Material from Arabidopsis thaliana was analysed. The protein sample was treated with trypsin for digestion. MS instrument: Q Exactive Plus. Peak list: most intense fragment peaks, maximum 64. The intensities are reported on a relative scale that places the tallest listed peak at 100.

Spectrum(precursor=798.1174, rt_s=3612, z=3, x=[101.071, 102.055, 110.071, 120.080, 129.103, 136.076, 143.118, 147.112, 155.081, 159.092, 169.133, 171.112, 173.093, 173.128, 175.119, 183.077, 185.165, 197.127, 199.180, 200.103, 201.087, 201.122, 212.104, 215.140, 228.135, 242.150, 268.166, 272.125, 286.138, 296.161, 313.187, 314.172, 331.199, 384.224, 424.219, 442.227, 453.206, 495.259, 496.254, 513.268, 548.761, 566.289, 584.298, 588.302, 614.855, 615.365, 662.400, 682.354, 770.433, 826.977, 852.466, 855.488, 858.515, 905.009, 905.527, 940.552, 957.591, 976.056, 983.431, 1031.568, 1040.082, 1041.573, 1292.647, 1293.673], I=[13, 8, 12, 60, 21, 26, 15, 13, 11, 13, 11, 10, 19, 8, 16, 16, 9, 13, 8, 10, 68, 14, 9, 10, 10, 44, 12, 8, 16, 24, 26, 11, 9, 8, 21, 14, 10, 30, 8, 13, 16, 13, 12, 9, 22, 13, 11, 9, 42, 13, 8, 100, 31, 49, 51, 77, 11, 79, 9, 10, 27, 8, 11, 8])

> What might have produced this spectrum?
* EALQAAVGLPVDRDVPVIGFIGR, 0.99

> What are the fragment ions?
Q immonium 101.07; a1+ 102.06; F immonium 120.08; AV-CO internal 143.12; PV-CO internal 169.13; AV internal 171.11; a2+ 173.09; y1+ 175.12; b2-H2O+ 183.08; PV internal 197.13; QA internal 200.10; b2+ 201.09; AVG internal 228.14; LQ internal 242.15; GLP internal 268.17; b3-H2O+ 296.16; ALQ internal 313.19; b3+ 314.17; ALQA internal 384.22; b4-H2O+ 424.22; b4+ 442.23; b5-H2O+ 495.26; b5+ 513.27; b6-H2O+ 566.29; b6+ 584.30; y11++ 614.86; y6+ 662.40; PVDRDV internal 682.35; y14++ 770.43; y15++ 826.98; y16++ 855.49; y8+ 858.52; y17++ 905.01; y18++ 940.55; y9+ 957.59; y19++ 976.06; y20-NH3++ 1031.57; y20++ 1040.08

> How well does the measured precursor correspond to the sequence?
The m/z calculates to 798.1164, so the error is +1.2 ppm.

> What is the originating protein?
Granule-bound starch synthase 1, chloroplastic/amyloplastic (GBSS1, Q9MAQ0), residues 387 to 409; it is shared, with other genes numbering 2.

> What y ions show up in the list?
y1, y6, y8, y9, y11, y14, y15, y16, y17, y18, y19 and y20.